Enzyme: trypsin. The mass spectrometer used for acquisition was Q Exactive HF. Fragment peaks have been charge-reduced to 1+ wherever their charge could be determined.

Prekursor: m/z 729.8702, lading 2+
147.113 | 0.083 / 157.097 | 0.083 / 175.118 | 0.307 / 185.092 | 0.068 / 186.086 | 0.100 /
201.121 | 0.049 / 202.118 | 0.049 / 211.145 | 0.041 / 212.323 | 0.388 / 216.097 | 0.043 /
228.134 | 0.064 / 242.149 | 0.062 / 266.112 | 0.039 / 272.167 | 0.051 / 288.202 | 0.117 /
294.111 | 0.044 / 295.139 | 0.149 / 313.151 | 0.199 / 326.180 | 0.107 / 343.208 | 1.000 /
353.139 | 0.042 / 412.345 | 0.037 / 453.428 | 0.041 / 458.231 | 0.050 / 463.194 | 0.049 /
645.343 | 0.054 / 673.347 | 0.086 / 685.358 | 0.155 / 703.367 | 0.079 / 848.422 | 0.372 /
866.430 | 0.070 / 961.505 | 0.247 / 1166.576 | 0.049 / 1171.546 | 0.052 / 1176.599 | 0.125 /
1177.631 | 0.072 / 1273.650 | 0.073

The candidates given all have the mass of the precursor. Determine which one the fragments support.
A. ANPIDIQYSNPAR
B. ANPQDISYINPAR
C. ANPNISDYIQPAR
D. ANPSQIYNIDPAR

Candidate D. Matched fragment ions of the b and y series: 5 for A, 5 for B, 5 for C and 9 for D.

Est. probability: 0.99
Fragment assignments:
m/z 157.097: internal-PS-CO
m/z 175.118: y_1
m/z 185.092: internal-PS
m/z 186.086: b_2
m/z 216.097: internal-SQ
m/z 228.134: internal-NI
m/z 242.149: internal-QI
m/z 266.112: b_3-NH3
m/z 295.139: internal-PSQ-H2O
m/z 313.151: internal-PSQ
m/z 326.180: y_3-NH3
m/z 343.208: y_3
m/z 458.231: y_4
m/z 685.358: y_6
m/z 848.422: y_7
m/z 961.505: y_8
m/z 1176.599: y_10
m/z 1273.650: y_11